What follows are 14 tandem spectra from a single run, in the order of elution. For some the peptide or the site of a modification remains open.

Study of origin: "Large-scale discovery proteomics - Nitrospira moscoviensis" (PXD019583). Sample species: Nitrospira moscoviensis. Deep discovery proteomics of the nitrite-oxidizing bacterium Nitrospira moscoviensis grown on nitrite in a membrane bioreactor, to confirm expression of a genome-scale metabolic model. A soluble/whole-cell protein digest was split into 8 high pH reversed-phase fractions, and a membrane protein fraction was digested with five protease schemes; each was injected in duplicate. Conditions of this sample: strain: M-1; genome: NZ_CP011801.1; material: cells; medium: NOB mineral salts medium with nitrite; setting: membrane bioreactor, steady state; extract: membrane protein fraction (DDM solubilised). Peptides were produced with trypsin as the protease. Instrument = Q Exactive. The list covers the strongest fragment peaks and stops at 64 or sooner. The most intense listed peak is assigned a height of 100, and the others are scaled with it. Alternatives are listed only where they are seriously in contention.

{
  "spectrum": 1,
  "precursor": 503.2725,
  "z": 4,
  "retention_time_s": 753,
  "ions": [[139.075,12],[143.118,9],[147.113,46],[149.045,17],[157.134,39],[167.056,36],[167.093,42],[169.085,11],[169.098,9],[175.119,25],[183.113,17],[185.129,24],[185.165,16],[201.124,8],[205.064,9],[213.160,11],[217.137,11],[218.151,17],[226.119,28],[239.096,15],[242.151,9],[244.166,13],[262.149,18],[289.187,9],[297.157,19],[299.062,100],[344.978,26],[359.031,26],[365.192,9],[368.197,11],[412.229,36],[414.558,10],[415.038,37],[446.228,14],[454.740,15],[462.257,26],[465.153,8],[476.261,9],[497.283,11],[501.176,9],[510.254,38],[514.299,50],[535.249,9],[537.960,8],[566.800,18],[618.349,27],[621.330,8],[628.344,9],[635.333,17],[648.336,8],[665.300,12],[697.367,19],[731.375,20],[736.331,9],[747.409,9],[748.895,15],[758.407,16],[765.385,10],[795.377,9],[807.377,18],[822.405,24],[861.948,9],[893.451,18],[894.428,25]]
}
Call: RTPGVGEH[+57.0215]QLHINPQAAK
Confidence in the match: 75%
Runners-up: none
Fragment annotation: [(147.113, "y1"), (201.124, "y2-NH3"), (218.151, "y2"), (289.187, "y3"), (297.157, "PQA internal"), (365.192, "HIN internal"), (412.229, "b4"), (446.228, "b8 2+"), (510.254, "b9 2+"), (514.299, "y5"), (566.800, "b10 2+"), (628.344, "y6"), (635.333, "b11 2+"), (697.367, "b7"), (748.895, "b13 2+")]

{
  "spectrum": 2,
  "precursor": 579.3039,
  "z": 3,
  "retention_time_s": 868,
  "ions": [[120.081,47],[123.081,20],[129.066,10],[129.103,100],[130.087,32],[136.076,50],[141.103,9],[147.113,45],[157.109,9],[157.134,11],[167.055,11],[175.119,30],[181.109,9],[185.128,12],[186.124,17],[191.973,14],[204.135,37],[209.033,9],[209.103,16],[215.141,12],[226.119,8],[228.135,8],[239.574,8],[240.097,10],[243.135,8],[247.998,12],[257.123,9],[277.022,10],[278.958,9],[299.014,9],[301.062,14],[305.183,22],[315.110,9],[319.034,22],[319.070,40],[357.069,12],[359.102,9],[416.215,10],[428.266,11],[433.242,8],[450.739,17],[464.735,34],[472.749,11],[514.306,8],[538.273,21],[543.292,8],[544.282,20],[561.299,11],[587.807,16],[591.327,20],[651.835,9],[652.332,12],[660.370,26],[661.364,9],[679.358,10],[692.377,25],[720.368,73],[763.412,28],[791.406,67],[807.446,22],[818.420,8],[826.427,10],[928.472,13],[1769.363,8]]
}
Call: RGTIYEAHFVQQTGK via the M+1 peak
Confidence in the match: 99%
Runners-up: none
Fragment annotation: [(120.081, "imm(F)"), (129.103, "y1-H2O"), (130.087, "y1-NH3"), (136.076, "imm(Y)"), (147.113, "y1"), (181.109, "AH-CO internal"), (186.124, "y2-H2O"), (204.135, "y2"), (209.103, "AH internal"), (215.141, "TI internal"), (228.135, "VQ internal"), (257.123, "QQ internal"), (305.183, "y3"), (416.215, "y4-NH3"), (428.266, "b4"), (433.242, "y4"), (464.735, "b8 2+"), (472.749, "y8 2+"), (538.273, "b9 2+"), (543.292, "y5-H2O"), (544.282, "y5-NH3"), (561.299, "y5"), (587.807, "b10 2+"), (591.327, "b5"), (651.835, "b11 2+"), (652.332, "b11 2+ iso1"), (660.370, "y6"), (692.377, "a6"), (720.368, "b6"), (763.412, "a7"), (791.406, "b7"), (807.446, "y7"), (928.472, "b8")]

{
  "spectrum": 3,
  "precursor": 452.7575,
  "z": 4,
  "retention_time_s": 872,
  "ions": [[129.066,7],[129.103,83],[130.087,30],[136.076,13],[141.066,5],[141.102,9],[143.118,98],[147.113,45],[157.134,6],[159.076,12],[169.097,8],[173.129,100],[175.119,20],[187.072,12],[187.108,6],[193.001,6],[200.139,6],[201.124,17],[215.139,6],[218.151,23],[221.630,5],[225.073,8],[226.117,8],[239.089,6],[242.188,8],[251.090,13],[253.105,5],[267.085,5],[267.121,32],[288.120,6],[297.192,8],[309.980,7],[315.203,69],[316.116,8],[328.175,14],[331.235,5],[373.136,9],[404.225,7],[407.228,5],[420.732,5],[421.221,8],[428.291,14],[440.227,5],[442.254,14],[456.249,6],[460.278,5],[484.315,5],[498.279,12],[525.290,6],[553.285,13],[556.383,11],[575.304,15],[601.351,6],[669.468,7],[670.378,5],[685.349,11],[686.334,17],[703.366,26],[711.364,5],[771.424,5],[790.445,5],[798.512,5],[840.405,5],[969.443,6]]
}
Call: [+57.0215]-IGRNPQTGEEIKIPAK
Confidence in the match: 75%
Runners-up: none
Fragment annotation: [(129.103, "y1-H2O"), (130.087, "y1-NH3"), (143.118, "a1"), (147.113, "y1"), (200.139, "a2"), (201.124, "y2-NH3"), (218.151, "y2"), (288.120, "TGE internal"), (297.192, "y3-H2O"), (315.203, "y3"), (316.116, "GEE internal"), (328.175, "GRN internal"), (428.291, "y4"), (484.315, "EIKI internal"), (498.279, "b4"), (556.383, "y5"), (669.468, "y6"), (798.512, "y7")]

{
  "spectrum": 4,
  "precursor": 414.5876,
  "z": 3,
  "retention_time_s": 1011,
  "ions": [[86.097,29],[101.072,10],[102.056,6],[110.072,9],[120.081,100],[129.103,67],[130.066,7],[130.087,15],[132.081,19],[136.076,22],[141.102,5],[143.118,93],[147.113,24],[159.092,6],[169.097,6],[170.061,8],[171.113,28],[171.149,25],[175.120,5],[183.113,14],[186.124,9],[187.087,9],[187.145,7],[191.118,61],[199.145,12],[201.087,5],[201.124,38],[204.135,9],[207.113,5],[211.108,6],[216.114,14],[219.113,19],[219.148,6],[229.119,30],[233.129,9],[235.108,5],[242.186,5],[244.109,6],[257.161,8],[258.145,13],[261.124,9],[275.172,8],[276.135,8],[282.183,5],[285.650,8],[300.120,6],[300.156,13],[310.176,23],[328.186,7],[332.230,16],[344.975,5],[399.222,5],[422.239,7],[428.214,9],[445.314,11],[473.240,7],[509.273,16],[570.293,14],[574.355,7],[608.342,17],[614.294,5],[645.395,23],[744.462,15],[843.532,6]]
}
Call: AVEVVVAELK[+57.0215]K
Confidence in the match: 75%
Runners-up: none
Fragment annotation: [(86.097, "imm(L/I)"), (102.056, "imm(E)"), (129.103, "y1-H2O"), (130.087, "y1-NH3"), (143.118, "a2"), (147.113, "y1"), (171.113, "b2"), (300.156, "b3"), (310.176, "VEV-H2O internal"), (328.186, "VEV internal"), (332.230, "y2"), (399.222, "b4"), (445.314, "y3"), (574.355, "y4"), (645.395, "y5"), (744.462, "y6"), (843.532, "y7")]

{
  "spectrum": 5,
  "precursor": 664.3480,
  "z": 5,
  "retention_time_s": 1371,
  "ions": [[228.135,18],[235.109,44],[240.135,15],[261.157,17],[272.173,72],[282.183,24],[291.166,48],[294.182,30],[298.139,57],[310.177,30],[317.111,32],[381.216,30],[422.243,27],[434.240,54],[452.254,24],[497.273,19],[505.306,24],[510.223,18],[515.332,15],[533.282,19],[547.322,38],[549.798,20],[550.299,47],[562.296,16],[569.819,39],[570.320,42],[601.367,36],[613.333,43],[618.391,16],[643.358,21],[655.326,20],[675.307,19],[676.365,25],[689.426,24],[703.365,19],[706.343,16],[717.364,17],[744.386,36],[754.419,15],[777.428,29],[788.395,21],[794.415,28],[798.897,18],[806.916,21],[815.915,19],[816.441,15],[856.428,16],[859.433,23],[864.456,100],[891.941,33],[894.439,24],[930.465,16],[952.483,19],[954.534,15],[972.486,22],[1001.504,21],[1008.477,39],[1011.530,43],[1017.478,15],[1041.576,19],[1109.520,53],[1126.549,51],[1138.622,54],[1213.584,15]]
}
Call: KAPAEPDTHPRVETTVVDFSPSHQALTLSGK via the M+2 peak
Confidence in the match: 90%
Runners-up: none
Fragment annotation: [(240.135, "b5-H2O 2+"), (291.166, "y3"), (298.139, "PAE internal"), (497.273, "b5"), (505.306, "y5"), (510.223, "PAEPD internal"), (569.819, "y11 2+"), (570.320, "y11 2+ iso1"), (601.367, "y6-NH3"), (613.333, "y12 2+"), (618.391, "y6"), (689.426, "y7"), (706.343, "b13-NH3 2+"), (744.386, "y14 2+"), (806.916, "b15-H2O 2+"), (815.915, "b15 2+"), (856.428, "b16-H2O 2+"), (954.534, "y9"), (972.486, "b18 2+"), (1041.576, "y10"), (1138.622, "y11")]

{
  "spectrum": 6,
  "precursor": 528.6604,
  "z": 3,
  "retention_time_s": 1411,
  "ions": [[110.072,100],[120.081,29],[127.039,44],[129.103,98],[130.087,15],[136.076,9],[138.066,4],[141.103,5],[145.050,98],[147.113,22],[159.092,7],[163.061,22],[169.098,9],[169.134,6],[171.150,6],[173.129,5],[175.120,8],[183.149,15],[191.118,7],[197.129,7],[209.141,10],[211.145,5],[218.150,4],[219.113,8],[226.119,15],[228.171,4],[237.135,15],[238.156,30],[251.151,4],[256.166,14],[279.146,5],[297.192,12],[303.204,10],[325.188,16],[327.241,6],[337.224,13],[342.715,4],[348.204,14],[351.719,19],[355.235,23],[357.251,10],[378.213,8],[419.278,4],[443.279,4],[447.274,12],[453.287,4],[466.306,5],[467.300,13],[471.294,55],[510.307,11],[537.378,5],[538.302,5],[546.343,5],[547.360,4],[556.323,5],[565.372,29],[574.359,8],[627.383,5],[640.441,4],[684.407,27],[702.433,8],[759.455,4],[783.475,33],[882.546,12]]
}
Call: [+27.9949]-VKVPIHVVGGVPAGVK
Confidence in the match: 80%
Runners-up: none
Fragment annotation: [(110.072, "imm(H)"), (129.103, "y1-H2O"), (130.087, "y1-NH3"), (141.103, "PA-CO internal"), (147.113, "y1"), (169.098, "PA internal"), (169.134, "VP-CO internal"), (183.149, "PI-CO internal"), (197.129, "VP internal"), (209.141, "HV-CO internal"), (211.145, "PI internal"), (226.119, "PAG internal"), (228.171, "a2"), (237.135, "HV internal"), (238.156, "b2-H2O"), (251.151, "IH internal"), (256.166, "b2"), (303.204, "y3"), (325.188, "GVPA internal"), (327.241, "a3"), (337.224, "b3-H2O"), (342.715, "b6-H2O 2+"), (348.204, "PIH internal"), (351.719, "b6 2+"), (355.235, "b3"), (447.274, "VPIH internal"), (471.294, "y5"), (510.307, "y11 2+"), (537.378, "a5"), (546.343, "PIHVV internal"), (547.360, "b5-H2O"), (565.372, "b5"), (627.383, "y7"), (684.407, "y8"), (702.433, "b6"), (783.475, "y9"), (882.546, "y10")]

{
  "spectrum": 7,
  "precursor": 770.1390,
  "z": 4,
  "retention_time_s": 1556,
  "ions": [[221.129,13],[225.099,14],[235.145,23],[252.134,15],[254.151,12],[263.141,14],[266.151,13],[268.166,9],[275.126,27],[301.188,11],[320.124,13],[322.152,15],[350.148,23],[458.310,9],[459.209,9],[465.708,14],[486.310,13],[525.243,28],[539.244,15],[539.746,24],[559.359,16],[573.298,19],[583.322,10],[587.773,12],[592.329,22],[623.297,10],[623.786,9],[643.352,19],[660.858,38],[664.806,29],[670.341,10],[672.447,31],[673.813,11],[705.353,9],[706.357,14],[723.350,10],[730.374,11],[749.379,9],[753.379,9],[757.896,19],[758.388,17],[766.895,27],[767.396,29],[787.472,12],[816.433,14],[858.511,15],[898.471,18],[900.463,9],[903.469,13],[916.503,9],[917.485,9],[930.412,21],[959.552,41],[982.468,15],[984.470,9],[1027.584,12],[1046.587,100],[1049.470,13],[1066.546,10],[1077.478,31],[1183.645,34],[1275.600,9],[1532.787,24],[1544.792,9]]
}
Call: GDFTTHRDFPATVVPDHHSTADITALVR via the M+1 peak
Confidence in the match: 99%
Runners-up: none
Fragment annotation: [(225.099, "HS internal"), (275.126, "HH internal"), (320.124, "b3"), (350.148, "PDH internal"), (458.310, "y4"), (465.708, "b8 2+"), (539.244, "b9 2+"), (539.746, "b9 2+ iso1"), (559.359, "y5"), (583.322, "y11-H2O 2+"), (587.773, "b10 2+"), (592.329, "y11 2+"), (623.297, "b11 2+"), (660.858, "y12 2+"), (664.806, "b12-H2O 2+"), (672.447, "y6"), (673.813, "b12 2+"), (723.350, "b13 2+"), (757.896, "y14-H2O 2+"), (758.388, "y14-NH3 2+"), (766.895, "y14 2+"), (767.396, "y14 2+ iso1"), (787.472, "y7"), (816.433, "y15 2+"), (858.511, "y8"), (916.503, "y17 2+"), (930.412, "b8"), (959.552, "y9"), (1046.587, "y10"), (1077.478, "b9"), (1183.645, "y11"), (1532.787, "y14")]

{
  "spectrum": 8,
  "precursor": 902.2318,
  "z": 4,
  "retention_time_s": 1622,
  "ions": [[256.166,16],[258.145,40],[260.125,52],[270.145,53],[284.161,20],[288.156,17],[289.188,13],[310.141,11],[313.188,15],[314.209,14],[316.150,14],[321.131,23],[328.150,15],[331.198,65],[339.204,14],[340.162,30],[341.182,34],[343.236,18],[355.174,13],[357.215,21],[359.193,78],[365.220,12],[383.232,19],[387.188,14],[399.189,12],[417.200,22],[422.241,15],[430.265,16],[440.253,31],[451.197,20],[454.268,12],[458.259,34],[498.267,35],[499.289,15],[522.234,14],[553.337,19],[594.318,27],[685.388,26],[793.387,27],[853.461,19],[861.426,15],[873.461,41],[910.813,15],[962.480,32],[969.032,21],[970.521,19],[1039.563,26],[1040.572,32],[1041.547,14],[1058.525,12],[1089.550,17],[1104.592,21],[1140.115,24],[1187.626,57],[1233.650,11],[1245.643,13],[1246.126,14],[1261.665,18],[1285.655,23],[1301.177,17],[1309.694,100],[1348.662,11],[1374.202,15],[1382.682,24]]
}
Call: TTGVVITSVEPGGQAEAAGLQRGDVIQEVNREPVK via the M+1 peak
Confidence in the match: 90%
Runners-up: none
Fragment annotation: [(256.166, "GVV internal"), (258.145, "TGV internal"), (260.125, "b3"), (270.145, "TSV-H2O internal"), (288.156, "TSV internal"), (313.188, "AAGL internal"), (314.209, "VIT internal"), (316.150, "SVE internal"), (331.198, "a4"), (340.162, "PGGQ internal"), (341.182, "b4-H2O"), (343.236, "y3"), (357.215, "TGVV internal"), (359.193, "b4"), (417.200, "TSVE internal"), (430.265, "a5"), (440.253, "b5-H2O"), (454.268, "y4-H2O"), (458.259, "b5"), (553.337, "b6-H2O"), (873.461, "y25 3+"), (969.032, "y17 2+"), (970.521, "y8"), (1104.592, "y20 2+"), (1140.115, "y21 2+"), (1245.643, "b26-NH3 2+"), (1301.177, "y25-NH3 2+"), (1309.694, "y25 2+"), (1374.202, "y26 2+"), (1382.682, "b28 2+")]

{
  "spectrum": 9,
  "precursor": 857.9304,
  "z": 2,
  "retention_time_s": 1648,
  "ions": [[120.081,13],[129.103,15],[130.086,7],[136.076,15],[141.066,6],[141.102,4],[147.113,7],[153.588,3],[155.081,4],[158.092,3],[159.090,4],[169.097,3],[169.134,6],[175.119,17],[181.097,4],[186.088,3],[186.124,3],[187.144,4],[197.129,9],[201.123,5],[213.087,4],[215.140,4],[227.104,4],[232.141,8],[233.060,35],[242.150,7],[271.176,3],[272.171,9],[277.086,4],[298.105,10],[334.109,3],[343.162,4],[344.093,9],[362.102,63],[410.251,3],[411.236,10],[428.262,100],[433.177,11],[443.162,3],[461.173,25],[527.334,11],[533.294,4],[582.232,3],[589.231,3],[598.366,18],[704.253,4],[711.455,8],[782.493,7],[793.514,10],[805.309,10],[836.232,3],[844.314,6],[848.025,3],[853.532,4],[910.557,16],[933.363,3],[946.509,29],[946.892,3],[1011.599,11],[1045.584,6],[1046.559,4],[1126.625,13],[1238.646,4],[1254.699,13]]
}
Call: [+27.9949]-GM[+15.9949]EVQDTGAAIAVPVGR
Confidence in the match: 90%
Runners-up: none
Fragment annotation: [(158.092, "y1-NH3"), (169.134, "VP-CO internal"), (175.119, "y1"), (197.129, "VP internal"), (232.141, "y2"), (233.060, "b2"), (277.086, "M[+15.9949]E internal"), (298.105, "b3-CH4SO"), (334.109, "a3"), (343.162, "VQD internal"), (344.093, "b3-H2O"), (362.102, "b3"), (410.251, "y4-H2O"), (411.236, "y4-NH3"), (428.262, "y4"), (433.177, "a4"), (443.162, "b4-H2O"), (461.173, "b4"), (527.334, "y5"), (589.231, "b5"), (598.366, "y6"), (704.253, "b6"), (711.455, "y7"), (782.493, "y8"), (805.309, "b7"), (844.314, "b8-H2O"), (853.532, "y9"), (910.557, "y10"), (933.363, "b9"), (1011.599, "y11"), (1126.625, "y12"), (1254.699, "y13")]

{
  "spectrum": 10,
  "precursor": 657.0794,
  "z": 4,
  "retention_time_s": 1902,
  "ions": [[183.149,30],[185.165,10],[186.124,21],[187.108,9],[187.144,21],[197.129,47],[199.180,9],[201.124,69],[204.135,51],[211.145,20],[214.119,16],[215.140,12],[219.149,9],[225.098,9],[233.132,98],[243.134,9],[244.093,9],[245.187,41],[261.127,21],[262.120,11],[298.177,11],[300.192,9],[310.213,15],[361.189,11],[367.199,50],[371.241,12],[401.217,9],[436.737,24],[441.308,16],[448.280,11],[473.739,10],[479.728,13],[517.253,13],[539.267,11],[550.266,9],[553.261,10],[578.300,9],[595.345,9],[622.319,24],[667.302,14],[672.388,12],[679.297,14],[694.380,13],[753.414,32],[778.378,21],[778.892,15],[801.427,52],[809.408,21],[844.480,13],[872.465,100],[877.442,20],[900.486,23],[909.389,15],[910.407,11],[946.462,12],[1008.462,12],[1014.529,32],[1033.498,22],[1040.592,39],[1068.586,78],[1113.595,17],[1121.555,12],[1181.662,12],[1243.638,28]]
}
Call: M[+15.9949]LYAFHENFVLPLSHDEVVYGK via the M+1 peak
Confidence in the match: 90%
Runners-up: none
Fragment annotation: [(186.124, "y2-H2O"), (187.108, "y2-NH3"), (197.129, "b2-CH4SO"), (204.135, "y2"), (233.132, "a2"), (261.127, "b2"), (298.177, "PLS internal"), (310.213, "VLP internal"), (361.189, "NFV internal"), (367.199, "y3"), (473.739, "y8 2+"), (517.253, "y9 2+"), (550.266, "PLSHD internal"), (578.300, "b5-CH4SO"), (622.319, "y11 2+"), (694.380, "y6"), (809.408, "y7"), (946.462, "y8"), (1033.498, "y9"), (1243.638, "y11")]

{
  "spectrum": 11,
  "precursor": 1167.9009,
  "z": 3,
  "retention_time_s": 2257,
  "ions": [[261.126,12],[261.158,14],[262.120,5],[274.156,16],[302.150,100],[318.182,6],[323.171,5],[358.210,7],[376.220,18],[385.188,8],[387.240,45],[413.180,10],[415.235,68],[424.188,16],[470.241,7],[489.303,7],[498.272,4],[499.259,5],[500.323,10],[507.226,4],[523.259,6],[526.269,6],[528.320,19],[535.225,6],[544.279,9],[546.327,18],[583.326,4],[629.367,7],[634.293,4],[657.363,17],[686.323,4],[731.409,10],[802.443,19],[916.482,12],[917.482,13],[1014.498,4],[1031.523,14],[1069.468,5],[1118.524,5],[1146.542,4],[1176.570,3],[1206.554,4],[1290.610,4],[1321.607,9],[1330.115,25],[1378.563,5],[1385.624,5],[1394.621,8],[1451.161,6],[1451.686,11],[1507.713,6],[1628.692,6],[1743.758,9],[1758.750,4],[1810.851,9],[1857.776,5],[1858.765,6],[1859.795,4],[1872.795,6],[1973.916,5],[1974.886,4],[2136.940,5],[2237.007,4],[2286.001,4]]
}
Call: SVPGFLIEPYYVYYSNRYGSN[+0.9840]DNAGQGLGTAK
Confidence in the match: 90%
Runners-up: SVPGFLIEPYYVYYSNRYGSNDN[+0.9840]AGQGLGTAK 10%
The peaks do not settle the modification site.
Fragment annotation under the best match: [(302.150, "PGF internal"), (318.182, "GFL internal"), (323.171, "b4-H2O"), (358.210, "y4-H2O"), (376.220, "y4"), (415.235, "PGFL internal"), (424.188, "PYY internal"), (470.241, "b5-H2O"), (489.303, "y5"), (523.259, "PYYV internal"), (528.320, "y6-H2O"), (546.327, "y6"), (583.326, "b6-H2O"), (657.363, "y7-NH3"), (686.323, "PYYVY internal"), (731.409, "y8"), (802.443, "y9"), (916.482, "y10"), (917.482, "y10 iso1"), (1014.498, "y11-NH3"), (1031.523, "y11"), (1118.524, "y21 2+"), (1146.542, "y12"), (1290.610, "y14"), (1321.607, "y24-NH3 2+"), (1330.115, "y24 2+"), (1385.624, "y25-H2O 2+"), (1394.621, "y25 2+"), (1451.161, "y26 2+"), (1507.713, "y27 2+"), (1810.851, "y18"), (1973.916, "y19"), (2136.940, "y20")]

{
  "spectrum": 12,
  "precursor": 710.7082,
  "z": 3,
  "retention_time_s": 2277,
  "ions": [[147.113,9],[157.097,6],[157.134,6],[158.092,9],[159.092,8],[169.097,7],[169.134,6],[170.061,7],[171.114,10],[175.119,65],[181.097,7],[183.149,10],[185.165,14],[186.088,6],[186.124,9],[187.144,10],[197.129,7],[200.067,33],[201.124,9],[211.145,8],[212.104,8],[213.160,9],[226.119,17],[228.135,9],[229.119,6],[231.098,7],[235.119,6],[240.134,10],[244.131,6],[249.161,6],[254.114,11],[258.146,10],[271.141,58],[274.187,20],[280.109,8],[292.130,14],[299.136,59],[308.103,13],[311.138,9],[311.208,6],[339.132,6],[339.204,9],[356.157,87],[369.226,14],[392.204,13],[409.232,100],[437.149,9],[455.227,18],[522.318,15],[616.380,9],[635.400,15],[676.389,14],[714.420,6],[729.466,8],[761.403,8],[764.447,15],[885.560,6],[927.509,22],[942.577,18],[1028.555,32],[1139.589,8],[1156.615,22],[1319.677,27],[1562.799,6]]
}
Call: [+27.9949]-GNVGVIGSVYQTYELIPHR
Confidence in the match: 90%
Runners-up: none
Fragment annotation: [(157.097, "VG internal"), (158.092, "y1-NH3"), (171.114, "IG internal"), (175.119, "y1"), (183.149, "IP-CO internal"), (185.165, "VI-CO internal"), (200.067, "b2"), (211.145, "IP internal"), (213.160, "VI internal"), (226.119, "GSV-H2O internal"), (235.119, "PH internal"), (240.134, "IGS-H2O internal"), (244.131, "GSV internal"), (258.146, "IGS internal"), (271.141, "a3"), (292.130, "YQ internal"), (299.136, "b3"), (339.132, "b4-NH3"), (356.157, "b4"), (392.204, "y3-NH3"), (409.232, "y3"), (455.227, "b5"), (522.318, "y4"), (635.400, "y5"), (764.447, "y6"), (927.509, "y7"), (1028.555, "y8"), (1139.589, "y9-NH3"), (1156.615, "y9"), (1319.677, "y10"), (1562.799, "y13")]

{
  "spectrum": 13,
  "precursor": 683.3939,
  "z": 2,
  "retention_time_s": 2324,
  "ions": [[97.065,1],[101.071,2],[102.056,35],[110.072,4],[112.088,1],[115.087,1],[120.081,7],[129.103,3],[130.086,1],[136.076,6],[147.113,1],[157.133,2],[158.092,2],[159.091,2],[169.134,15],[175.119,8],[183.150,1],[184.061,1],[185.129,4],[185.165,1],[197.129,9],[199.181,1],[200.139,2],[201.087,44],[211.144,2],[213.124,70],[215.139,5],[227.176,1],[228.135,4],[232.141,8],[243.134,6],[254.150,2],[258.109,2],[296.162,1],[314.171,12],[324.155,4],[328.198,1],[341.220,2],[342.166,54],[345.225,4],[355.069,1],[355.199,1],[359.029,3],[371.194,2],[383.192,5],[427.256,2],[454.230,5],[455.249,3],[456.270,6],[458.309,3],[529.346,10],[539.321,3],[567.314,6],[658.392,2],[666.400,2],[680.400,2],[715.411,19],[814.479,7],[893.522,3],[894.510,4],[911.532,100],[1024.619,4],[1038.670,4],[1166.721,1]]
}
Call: [+27.9949]-IAEIPVGEALIGR
Confidence in the match: 85%
Runners-up: none
Fragment annotation: [(102.056, "imm(E)"), (112.088, "imm(R-NH3)"), (158.092, "y1-NH3"), (169.134, "PV-CO internal"), (175.119, "y1"), (183.150, "IP-CO internal"), (185.129, "a2"), (197.129, "PV internal"), (199.181, "LI-CO internal"), (201.087, "AE internal"), (211.144, "IP internal"), (213.124, "b2"), (215.139, "EI-CO internal"), (227.176, "LI internal"), (232.141, "y2"), (243.134, "EI internal"), (254.150, "PVG internal"), (258.109, "GEA internal"), (314.171, "a3"), (324.155, "b3-H2O"), (328.198, "y3-NH3"), (342.166, "b3"), (345.225, "y3"), (371.194, "GEAL internal"), (383.192, "PVGE internal"), (427.256, "a4"), (454.230, "PVGEA internal"), (455.249, "b4"), (456.270, "y9 2+"), (458.309, "y4"), (529.346, "y5"), (567.314, "PVGEAL internal"), (658.392, "y6"), (715.411, "y7"), (814.479, "y8"), (893.522, "y9-H2O"), (894.510, "y9-NH3"), (911.532, "y9"), (1024.619, "y10")]

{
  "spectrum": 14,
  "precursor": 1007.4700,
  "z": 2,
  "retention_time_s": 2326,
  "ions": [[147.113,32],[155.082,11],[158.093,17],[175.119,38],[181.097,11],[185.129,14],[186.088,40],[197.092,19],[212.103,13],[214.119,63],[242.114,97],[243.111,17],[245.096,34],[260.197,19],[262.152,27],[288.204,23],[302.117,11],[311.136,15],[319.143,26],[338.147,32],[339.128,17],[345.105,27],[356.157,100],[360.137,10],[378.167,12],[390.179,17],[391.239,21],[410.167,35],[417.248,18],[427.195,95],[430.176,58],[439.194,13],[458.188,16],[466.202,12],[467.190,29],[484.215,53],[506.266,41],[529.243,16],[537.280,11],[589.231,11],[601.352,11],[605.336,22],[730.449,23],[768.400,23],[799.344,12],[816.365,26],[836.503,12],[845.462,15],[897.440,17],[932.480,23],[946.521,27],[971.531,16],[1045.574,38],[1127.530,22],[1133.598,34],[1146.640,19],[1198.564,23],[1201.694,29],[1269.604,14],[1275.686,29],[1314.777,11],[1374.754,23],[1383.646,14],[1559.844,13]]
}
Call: [+27.9949]-NVNAGFNAATEEYVDMIK
Confidence in the match: 30%
Runners-up: none
Fragment annotation: [(147.113, "y1"), (158.093, "NA-CO internal"), (186.088, "NA internal"), (214.119, "a2"), (242.114, "b2"), (243.111, "NAG internal"), (260.197, "y2"), (319.143, "GFN internal"), (338.147, "b3-H2O"), (339.128, "b3-NH3"), (356.157, "b3"), (378.167, "YVD internal"), (390.179, "NAGF internal"), (391.239, "y3"), (410.167, "b4-NH3"), (427.195, "b4"), (466.202, "b5-H2O"), (467.190, "b5-NH3"), (484.215, "b5"), (506.266, "y4"), (605.336, "y5"), (768.400, "y6"), (799.344, "b8-NH3"), (816.365, "b8"), (897.440, "y7"), (1127.530, "y9"), (1198.564, "y10"), (1269.604, "y11"), (1383.646, "y12")]